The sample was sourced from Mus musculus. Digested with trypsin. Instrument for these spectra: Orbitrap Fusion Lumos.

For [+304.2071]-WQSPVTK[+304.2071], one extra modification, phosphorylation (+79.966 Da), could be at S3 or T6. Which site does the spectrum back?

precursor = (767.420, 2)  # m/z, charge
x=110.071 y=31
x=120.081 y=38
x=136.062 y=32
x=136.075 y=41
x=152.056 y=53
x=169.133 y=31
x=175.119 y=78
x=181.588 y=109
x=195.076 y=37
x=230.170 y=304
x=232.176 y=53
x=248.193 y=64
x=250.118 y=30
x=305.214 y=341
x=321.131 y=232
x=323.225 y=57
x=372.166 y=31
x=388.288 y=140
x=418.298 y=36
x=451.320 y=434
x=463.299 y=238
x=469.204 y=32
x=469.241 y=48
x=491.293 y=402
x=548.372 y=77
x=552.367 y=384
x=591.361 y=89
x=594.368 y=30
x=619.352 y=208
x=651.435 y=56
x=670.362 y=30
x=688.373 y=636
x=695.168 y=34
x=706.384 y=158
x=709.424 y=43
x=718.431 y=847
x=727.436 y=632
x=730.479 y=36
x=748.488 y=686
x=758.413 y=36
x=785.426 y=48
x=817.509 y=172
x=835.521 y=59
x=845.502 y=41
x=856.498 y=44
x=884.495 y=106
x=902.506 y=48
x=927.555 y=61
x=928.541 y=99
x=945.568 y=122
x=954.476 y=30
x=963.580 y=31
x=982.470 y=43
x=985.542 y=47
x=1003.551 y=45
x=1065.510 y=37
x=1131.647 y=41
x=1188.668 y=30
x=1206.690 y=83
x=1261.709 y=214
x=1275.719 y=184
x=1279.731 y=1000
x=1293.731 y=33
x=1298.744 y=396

The fragment evidence, y2 at 552.367, y3 at 651.435 and y4 at 748.488, agrees with S3 but not with T6. The modification is on S3: [+304.2071]-WQS[+79.9663]PVTK[+304.2071].

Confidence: 99%
Ion assignments: 305.214 = intact tag, 451.320 = y1, 463.299 = a1, 491.293 = b1, 552.367 = y2, 591.361 = a2, 619.352 = b2, 651.435 = y3, 688.373 = b3-H3PO4, 718.431 = prec-H3PO4^2, 730.479 = y4-H2O, 748.488 = y4, 758.413 = prec-H2O^2, 785.426 = b4-H3PO4, 817.509 = y5-H3PO4, 884.495 = b5-H3PO4, 945.568 = y6-H3PO4, 954.476 = a5, 982.470 = b5, 985.542 = b6-H3PO4, 1065.510 = b6-H2O